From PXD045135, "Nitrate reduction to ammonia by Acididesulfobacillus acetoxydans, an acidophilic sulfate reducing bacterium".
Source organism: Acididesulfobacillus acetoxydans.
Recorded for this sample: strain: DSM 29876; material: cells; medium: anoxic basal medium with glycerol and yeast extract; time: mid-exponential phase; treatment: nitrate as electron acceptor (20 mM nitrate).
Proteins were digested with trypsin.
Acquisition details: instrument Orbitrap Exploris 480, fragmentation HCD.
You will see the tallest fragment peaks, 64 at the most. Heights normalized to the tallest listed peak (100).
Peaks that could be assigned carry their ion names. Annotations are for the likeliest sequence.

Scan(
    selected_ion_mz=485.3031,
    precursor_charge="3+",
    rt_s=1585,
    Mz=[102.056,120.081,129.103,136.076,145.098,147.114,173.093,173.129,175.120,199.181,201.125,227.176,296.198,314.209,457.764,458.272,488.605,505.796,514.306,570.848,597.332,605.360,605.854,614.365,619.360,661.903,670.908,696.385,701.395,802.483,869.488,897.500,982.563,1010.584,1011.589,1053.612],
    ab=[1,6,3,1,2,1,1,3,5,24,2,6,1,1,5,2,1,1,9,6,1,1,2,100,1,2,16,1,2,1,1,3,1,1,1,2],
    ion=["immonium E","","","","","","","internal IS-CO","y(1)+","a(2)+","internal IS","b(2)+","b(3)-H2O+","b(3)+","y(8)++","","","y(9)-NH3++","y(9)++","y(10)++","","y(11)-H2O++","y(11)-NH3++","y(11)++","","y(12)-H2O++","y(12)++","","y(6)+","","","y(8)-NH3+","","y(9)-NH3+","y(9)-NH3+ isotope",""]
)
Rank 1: IISLLGRENVLAR (prob. 99%)
Elemental formula: C64H116N20O18; Calculated monoisotopic mass: 1452.8776 Da; Error: +6.7 ppm; Matched intensity: 88%; Bonds covered: 7 of 12; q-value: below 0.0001; Observed mass: 1452.887 Da; Stretches of unproven order: G6-R7, E8-A12